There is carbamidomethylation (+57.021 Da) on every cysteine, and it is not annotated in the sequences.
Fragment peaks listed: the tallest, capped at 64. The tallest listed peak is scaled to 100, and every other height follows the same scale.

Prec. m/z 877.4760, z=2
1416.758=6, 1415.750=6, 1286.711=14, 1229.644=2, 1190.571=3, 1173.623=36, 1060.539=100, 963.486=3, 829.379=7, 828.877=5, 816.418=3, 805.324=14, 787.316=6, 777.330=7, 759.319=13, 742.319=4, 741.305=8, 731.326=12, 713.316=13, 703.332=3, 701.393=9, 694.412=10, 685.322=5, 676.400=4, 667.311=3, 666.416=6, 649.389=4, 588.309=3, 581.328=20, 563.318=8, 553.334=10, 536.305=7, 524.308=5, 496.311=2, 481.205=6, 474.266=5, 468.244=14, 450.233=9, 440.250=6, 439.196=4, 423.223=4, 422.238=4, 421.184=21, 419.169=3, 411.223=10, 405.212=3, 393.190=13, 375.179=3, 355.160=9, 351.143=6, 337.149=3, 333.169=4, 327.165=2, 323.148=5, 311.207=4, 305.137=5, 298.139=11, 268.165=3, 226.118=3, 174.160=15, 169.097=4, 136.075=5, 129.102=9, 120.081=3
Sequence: IGPAEILPFDINPTTR (confidence 99%)
PTMs: none; Precursor error: -2.0 ppm; Explained intensity: 57%; Backbone bonds with an ion: 10 of 15; From protein: Carnitine O-acetyltransferase, mitochondrial (CAT2, Q5AMQ5); Location: 379-394; Protein's organism: Candida albicans; Measured neutral mass: 1752.937 Da; Order not shown by the fragments: I1-P3, P13-R16
Peaks accounted for: 120.081 imm F; 169.097 int PA; 226.118 int GPA; 268.165 b(3); 298.139 int PAE; 355.160 int GPAE; 411.223 int PAEI; 440.250 a(5); 450.233 b(5)-H2O; 468.244 b(5); 474.266 y(4); 524.308 int PAEIL; 553.334 a(6); 563.318 b(6)-H2O; 581.328 b(6); 588.309 y(5); 666.416 a(7); 676.400 b(7)-H2O; 694.412 b(7); 701.393 y(6); 816.418 y(7); 963.486 y(8); 1060.539 y(9); 1173.623 y(10); 1286.711 y(11); 1415.750 y(12); 1416.758 y(12) isotope

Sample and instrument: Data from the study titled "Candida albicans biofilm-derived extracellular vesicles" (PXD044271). Origin (species): Candida albicans. Proteomic identification of proteins carried by extracellular vesicles isolated from 48-h biofilms of Candida albicans, used to study the vesicles' roles in caspofungin tolerance, biofilm detachment and proteolytic activity. The deposited run covers vesicles from strain SC5314. Recorded for this sample: strain: SC5314; material: biofilm-derived extracellular vesicles; medium: RPMI 1640 with HEPES; time: 48 h biofilm growth. The protein sample was treated with trypsin for digestion. Mass spectrometer: Q Exactive HF.